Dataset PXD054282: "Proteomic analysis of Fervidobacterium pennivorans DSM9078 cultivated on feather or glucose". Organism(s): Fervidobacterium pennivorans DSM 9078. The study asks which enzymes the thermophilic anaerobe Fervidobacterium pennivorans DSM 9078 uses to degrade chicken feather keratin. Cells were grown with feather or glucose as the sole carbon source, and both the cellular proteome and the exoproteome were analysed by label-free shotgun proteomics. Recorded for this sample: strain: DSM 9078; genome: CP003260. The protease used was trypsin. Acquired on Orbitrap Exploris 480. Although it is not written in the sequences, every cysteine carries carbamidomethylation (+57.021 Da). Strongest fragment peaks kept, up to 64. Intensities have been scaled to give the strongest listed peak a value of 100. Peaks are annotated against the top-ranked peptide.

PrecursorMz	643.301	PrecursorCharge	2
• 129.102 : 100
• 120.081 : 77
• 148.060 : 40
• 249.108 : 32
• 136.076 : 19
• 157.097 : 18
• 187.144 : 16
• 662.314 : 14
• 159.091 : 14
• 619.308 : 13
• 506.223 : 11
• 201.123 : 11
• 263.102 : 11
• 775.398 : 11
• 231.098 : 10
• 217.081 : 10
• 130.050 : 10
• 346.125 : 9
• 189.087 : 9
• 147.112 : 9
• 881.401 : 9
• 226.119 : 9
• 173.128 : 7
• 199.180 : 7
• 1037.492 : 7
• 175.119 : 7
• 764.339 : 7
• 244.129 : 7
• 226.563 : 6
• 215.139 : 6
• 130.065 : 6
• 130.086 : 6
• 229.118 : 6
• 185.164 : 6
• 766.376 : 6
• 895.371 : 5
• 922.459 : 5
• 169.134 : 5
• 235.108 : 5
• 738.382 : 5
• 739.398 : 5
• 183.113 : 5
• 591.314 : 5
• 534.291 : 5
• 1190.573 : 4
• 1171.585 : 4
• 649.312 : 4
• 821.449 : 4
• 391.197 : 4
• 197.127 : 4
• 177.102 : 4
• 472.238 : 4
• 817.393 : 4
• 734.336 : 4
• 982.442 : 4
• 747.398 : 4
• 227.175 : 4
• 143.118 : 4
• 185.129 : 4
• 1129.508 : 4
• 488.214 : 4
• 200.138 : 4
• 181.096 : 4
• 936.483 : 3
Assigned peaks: [(129.102, "a2"), (120.081, "imm. F"), (148.060, "y1"), (249.108, "y2"), (157.097, "b2"), (662.314, "b6"), (506.223, "FDKD internal"), (201.123, "DI-CO internal"), (263.102, "FD internal"), (775.398, "b7"), (231.098, "y2-H2O"), (217.081, "DT internal"), (130.050, "y1-H2O"), (346.125, "y3-H2O"), (189.087, "DT-CO internal"), (1037.492, "b9"), (244.129, "DK internal"), (229.118, "DI internal"), (922.459, "b8"), (235.108, "FD-CO internal"), (391.197, "FDK internal"), (472.238, "DKDI internal"), (982.442, "y8"), (747.398, "a7"), (1129.508, "y9")]
Assignment: GVFDKDIFDTE
Match confidence: 99%
Share of listed intensity explained: 63% | Protein: Anti-sigma regulatory factor (Ser/Thr protein kinase) (Ferpe_1366, H9UD49) | Protein's organism: Fervidobacterium pennivorans | Precursor neutral mass: 1284.587 Da | Termini: one end was not made by the enzyme | Stretches of unproven order: G1-V2, D4-D6